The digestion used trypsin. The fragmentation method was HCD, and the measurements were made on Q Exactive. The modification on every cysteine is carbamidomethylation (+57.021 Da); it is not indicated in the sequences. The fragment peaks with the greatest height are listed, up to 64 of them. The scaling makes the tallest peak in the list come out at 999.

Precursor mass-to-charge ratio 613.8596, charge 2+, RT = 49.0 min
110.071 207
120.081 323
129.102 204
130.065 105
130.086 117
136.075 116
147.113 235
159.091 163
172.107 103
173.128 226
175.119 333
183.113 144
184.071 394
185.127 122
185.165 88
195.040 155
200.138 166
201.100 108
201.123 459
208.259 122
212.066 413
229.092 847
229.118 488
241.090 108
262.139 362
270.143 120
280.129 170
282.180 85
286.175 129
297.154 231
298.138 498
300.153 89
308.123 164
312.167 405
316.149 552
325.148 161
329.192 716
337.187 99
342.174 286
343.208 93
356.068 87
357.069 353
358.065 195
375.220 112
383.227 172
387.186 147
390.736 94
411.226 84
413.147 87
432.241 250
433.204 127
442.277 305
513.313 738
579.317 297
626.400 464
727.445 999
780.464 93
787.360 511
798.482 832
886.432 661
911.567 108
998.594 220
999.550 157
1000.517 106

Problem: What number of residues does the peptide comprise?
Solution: It contains 12 residues.

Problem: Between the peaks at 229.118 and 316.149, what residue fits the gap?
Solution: That is a gap of 87.031, so it matches serine (S) (residue mass 87.032).

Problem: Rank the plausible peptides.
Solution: {"LDSLATLALPGR": "high"}

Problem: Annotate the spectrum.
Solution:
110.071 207 none
120.081 323 none
129.102 204 none
130.065 105 none
130.086 117 none
136.075 116 none
147.113 235 none
159.091 163 none
172.107 103 none
173.128 226 none
175.119 333 y1
183.113 144 none
184.071 394 none
185.127 122 internal-LA
185.165 88 none
195.040 155 none
200.138 166 none
201.100 108 none
201.123 459 a2
208.259 122 none
212.066 413 none
229.092 847 none
229.118 488 b2
241.090 108 none
262.139 362 none
270.143 120 none
280.129 170 none
282.180 85 internal-ALP
286.175 129 internal-LAT
297.154 231 none
298.138 498 b3-H2O
300.153 89 none
308.123 164 none
312.167 405 y3-NH3
316.149 552 b3
325.148 161 none
329.192 716 y3
337.187 99 none
342.174 286 none
343.208 93 none
356.068 87 none
357.069 353 none
358.065 195 none
375.220 112 none
383.227 172 none
387.186 147 internal-DSLA
390.736 94 y8-H2O(2+)
411.226 84 b4-H2O
413.147 87 none
432.241 250 none
433.204 127 none
442.277 305 y4
513.313 738 y5
579.317 297 none
626.400 464 y6
727.445 999 y7
780.464 93 y8-H2O
787.360 511 none
798.482 832 y8
886.432 661 none
911.567 108 y9
998.594 220 y10
999.550 157 none
1000.517 106 none